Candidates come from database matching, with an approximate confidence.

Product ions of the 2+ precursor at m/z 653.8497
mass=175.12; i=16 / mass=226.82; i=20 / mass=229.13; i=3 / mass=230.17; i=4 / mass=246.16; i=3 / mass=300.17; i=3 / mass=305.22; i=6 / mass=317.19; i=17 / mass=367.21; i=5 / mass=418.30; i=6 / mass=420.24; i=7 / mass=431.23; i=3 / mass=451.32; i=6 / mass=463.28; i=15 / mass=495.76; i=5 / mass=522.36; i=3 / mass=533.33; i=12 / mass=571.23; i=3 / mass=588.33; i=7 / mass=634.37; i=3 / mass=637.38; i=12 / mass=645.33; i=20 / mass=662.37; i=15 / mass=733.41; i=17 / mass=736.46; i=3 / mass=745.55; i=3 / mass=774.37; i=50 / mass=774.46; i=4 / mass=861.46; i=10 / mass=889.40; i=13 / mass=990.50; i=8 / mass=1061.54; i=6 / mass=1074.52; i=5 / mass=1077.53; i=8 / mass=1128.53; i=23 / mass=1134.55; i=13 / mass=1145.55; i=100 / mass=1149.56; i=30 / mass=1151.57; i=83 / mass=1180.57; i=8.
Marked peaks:
175.12: y1
246.16: y2
317.19: y3
645.33: y6
774.37: y7
889.40: y8
418.30: b1
533.33: b2
662.37: b3
733.41: b4
861.46: b5
990.50: b6
1061.54: b7
229.13: y2-NH3
300.17: y3-NH3
634.37: a3
305.22: cleaved tag
Peptide call: [TMTpro]-LDEAQEAAR, very high, 99%
Modifications: a TMTpro tag on the N-terminus | Elemental formula: C48[13C]7H92N14[15N]2O20 | Precursor error: -0.1 ppm | Share of listed intensity explained: 36% | Cleavages seen: 8 of 8 | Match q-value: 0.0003 | Stretches of unproven order: none

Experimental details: Enzyme: trypsin. The instrument used was Orbitrap Fusion Lumos.